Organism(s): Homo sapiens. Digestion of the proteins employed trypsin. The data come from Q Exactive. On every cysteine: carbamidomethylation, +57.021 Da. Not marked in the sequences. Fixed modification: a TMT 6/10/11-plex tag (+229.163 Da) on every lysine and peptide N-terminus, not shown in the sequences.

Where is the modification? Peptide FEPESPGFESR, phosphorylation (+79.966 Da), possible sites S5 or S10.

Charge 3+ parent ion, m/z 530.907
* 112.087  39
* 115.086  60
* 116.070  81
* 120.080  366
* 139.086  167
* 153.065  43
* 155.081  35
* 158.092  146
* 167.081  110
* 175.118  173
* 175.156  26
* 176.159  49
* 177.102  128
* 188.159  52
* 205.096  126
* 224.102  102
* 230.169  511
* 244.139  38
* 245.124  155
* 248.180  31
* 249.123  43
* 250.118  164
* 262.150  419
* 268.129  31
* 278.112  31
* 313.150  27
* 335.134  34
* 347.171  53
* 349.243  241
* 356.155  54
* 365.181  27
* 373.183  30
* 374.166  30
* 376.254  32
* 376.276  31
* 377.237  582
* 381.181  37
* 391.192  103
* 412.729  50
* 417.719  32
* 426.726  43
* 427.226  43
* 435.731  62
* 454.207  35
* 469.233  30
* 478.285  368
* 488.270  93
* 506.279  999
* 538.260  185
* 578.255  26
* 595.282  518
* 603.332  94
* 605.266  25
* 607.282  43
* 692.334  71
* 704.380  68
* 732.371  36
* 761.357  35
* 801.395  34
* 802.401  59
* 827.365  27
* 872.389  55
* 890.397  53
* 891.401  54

The site that agrees with y2 at 262.150, y4 at 538.260 and y5 at 595.282 is S5 and not S10. The modification is placed on S5, which gives FEPES[Phospho]PGFESR.

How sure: 0.99
Ion assignments:
112.09 → R-NH3 immonium
120.08 → F immonium
155.08 → internal-PG
158.09 → y1-NH3
175.12 → y1
177.10 → internal-GF-CO
205.10 → internal-GF
230.17 → intact tag
244.14 → y2-H2O
245.12 → y2-NH3
262.15 → y2
349.24 → a1
373.18 → y3-H2O
374.17 → y3-NH3
377.24 → b1
381.18 → y7-H3PO4 2+
391.19 → y3
478.29 → a2
488.27 → b2-H2O
506.28 → b2
538.26 → y4
578.26 → y5-NH3
595.28 → y5
603.33 → b3
692.33 → y6
704.38 → a4
732.37 → b4
761.36 → y7-H3PO4
801.40 → b5-H3PO4
890.40 → y8-H3PO4
891.40 → y8-H3PO4 isotope